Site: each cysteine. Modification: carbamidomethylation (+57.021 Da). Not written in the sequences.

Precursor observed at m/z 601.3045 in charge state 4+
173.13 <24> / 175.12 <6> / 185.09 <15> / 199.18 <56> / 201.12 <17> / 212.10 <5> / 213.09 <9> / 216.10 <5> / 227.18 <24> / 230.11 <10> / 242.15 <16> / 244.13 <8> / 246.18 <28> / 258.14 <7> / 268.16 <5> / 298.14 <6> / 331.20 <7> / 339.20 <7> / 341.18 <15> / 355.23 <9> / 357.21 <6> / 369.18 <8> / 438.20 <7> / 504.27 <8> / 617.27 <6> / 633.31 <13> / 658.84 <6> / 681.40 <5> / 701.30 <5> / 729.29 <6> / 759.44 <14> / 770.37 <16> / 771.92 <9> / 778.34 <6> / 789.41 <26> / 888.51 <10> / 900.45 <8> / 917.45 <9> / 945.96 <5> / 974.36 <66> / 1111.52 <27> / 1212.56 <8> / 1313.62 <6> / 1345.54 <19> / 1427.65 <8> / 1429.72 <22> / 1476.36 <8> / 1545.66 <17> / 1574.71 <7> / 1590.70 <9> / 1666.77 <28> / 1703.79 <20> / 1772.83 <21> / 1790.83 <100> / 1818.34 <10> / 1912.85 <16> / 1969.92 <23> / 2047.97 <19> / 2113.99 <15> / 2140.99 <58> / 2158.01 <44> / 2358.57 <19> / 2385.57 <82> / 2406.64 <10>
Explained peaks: y2 +VK = 246.18, y4 +EE = 504.27, y5 +E = 633.31, y6 +H = 770.37, y7 +F = 917.45, y9 +HG = 1111.52, y10 +T = 1212.56, y11 +T = 1313.62, y12 +N = 1427.65, y13 +Y = 1590.70, y14 +L = 1703.79, y15 +S = 1790.83, y18 +TGV = 2047.97, b2 +IL = 227.18, b3 +Q = 355.23, y3-H2O = 357.21, y15-H2O = 1772.83, y19-H2O = 2158.01, b7-H2O = 681.40, a2 = 199.18, int(GVS) = 244.13, int(TGV) = 258.14
Call: ILQTGVSLYNTTHGFHEEEVK - 0.99
Formula: C107H164N28O35
Calculated mass: 2401.1914 Da
Precursor error: -1.0 ppm
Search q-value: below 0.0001
Protein: Ethylmalonyl-CoA decarboxylase (Echdc1, Q6AYG5)
Residues: 16-36
Protein's organism: Rattus norvegicus
Measured neutral mass: 2401.189 Da
Residues the ladder does not order: T4-V6, H13-G14, V20-K21

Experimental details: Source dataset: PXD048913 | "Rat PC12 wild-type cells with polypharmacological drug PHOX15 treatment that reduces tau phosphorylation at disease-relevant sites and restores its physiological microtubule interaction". This one is from Rattus norvegicus. The study tests whether the 2-phenyloxazole compound PHOX15, which inhibits tau aggregation and the tau kinases GSK3β and Cdk5, changes protein levels and phosphorylation in neuronal cells. Neuronally differentiated rat PC12 cells were treated with PHOX15 or DMSO carrier and analysed by label-free proteomics and TiO2-enriched phosphoproteomics. Digestion was done with trypsin. The data come from Q Exactive.